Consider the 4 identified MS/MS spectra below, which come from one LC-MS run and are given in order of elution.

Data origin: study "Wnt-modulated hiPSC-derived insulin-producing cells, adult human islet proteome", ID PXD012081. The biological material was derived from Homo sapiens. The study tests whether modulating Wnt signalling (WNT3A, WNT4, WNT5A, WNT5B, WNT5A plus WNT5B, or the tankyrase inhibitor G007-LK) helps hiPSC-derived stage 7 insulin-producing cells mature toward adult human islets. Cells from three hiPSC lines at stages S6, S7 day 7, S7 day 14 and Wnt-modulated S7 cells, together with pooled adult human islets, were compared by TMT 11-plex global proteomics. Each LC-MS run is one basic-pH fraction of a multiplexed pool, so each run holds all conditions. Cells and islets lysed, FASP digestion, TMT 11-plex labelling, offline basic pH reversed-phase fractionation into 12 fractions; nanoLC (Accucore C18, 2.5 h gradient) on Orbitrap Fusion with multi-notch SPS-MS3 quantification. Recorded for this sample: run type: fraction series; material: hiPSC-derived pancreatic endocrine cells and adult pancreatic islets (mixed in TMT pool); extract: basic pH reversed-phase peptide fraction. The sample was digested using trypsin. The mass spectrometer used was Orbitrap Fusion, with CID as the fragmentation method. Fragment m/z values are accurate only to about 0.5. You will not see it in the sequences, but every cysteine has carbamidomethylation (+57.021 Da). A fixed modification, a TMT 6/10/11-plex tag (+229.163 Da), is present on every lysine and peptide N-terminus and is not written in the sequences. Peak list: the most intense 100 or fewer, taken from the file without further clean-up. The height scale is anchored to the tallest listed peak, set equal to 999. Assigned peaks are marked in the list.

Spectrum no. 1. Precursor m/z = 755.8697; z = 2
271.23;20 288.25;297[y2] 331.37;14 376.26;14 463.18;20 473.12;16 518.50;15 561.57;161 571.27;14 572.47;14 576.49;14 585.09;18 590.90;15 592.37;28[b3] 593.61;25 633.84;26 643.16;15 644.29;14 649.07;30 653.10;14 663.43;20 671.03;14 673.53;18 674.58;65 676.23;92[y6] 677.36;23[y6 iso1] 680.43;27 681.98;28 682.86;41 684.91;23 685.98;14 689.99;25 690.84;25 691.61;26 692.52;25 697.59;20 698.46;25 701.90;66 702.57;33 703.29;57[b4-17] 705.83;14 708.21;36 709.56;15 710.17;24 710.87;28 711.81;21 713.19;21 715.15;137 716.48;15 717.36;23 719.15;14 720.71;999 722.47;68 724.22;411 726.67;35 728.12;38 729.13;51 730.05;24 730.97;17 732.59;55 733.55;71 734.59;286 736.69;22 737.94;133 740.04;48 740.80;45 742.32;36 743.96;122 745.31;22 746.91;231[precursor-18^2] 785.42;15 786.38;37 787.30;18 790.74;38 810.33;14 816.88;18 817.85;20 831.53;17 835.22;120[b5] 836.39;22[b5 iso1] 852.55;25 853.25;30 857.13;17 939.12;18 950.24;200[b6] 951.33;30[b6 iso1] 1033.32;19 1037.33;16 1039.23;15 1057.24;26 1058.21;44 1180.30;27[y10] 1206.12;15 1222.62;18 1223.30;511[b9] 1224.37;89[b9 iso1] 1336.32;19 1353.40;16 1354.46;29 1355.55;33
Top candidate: TFNQDDSADLR
Assignment confidence: near certain
Runners-up: nothing close

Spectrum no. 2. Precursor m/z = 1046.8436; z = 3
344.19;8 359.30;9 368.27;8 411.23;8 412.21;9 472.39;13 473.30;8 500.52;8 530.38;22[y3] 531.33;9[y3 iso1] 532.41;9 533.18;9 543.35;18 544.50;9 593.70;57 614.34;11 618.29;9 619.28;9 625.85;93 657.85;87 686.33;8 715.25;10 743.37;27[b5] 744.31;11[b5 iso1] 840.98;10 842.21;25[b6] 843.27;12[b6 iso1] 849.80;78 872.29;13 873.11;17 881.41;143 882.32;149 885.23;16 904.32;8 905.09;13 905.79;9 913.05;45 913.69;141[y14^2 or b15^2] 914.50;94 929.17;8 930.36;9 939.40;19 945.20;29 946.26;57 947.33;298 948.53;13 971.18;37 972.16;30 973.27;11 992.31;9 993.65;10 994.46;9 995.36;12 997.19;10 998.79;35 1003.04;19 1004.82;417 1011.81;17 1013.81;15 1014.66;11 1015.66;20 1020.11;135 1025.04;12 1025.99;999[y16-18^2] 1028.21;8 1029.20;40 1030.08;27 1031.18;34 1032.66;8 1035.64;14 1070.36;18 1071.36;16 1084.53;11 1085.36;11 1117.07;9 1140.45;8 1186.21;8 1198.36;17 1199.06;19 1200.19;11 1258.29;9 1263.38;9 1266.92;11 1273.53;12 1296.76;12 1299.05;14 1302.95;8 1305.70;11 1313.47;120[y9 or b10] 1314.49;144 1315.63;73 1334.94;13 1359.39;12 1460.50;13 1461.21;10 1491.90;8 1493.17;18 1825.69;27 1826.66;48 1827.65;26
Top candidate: ELAAEVEVQDGPNEDGEM[Oxidation]FM[Oxidation]RPGK
Assignment confidence: near certain
Runners-up: nothing close

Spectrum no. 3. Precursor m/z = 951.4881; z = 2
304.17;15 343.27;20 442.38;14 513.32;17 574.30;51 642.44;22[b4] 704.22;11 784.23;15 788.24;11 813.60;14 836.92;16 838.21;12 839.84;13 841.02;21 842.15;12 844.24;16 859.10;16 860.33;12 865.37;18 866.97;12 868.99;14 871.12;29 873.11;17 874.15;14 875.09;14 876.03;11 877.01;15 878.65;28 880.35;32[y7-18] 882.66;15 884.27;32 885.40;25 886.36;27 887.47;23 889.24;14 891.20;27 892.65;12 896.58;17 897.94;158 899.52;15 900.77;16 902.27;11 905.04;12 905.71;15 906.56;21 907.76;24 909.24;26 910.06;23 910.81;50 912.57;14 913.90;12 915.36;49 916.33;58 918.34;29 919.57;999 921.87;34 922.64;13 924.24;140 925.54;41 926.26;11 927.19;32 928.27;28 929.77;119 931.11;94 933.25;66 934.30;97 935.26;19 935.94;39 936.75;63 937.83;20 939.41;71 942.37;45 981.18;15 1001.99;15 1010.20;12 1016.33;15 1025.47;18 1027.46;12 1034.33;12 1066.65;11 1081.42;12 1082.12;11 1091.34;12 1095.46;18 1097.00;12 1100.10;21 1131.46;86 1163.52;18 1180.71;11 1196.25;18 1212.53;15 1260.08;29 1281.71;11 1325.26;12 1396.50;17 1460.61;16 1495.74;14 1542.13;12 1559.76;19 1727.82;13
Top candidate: IVAETM[Oxidation]NNYLFGER
Assignment confidence: very likely
Runners-up: nothing close

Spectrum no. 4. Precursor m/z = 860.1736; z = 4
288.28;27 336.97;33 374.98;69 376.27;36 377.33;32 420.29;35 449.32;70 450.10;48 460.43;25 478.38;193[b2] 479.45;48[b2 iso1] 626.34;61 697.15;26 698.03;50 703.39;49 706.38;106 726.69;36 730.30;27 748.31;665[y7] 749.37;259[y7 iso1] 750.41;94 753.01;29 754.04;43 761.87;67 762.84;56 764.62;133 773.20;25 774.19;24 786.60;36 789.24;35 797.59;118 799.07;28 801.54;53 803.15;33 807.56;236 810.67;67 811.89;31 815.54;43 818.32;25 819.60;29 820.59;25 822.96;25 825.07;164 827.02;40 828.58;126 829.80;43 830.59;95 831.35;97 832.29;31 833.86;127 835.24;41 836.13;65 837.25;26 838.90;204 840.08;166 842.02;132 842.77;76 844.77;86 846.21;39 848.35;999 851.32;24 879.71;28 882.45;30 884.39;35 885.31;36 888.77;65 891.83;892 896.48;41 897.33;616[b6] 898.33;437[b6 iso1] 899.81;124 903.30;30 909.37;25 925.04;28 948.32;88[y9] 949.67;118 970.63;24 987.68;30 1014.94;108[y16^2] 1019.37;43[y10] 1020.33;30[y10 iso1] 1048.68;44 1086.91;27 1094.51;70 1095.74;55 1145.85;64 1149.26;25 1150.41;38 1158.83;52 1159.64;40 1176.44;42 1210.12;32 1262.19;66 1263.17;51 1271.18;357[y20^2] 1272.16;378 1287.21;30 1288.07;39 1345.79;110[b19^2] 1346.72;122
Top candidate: FTPPPQPQQCMEFDKEATVPCSATGR
Assignment confidence: near certain
Runners-up: nothing close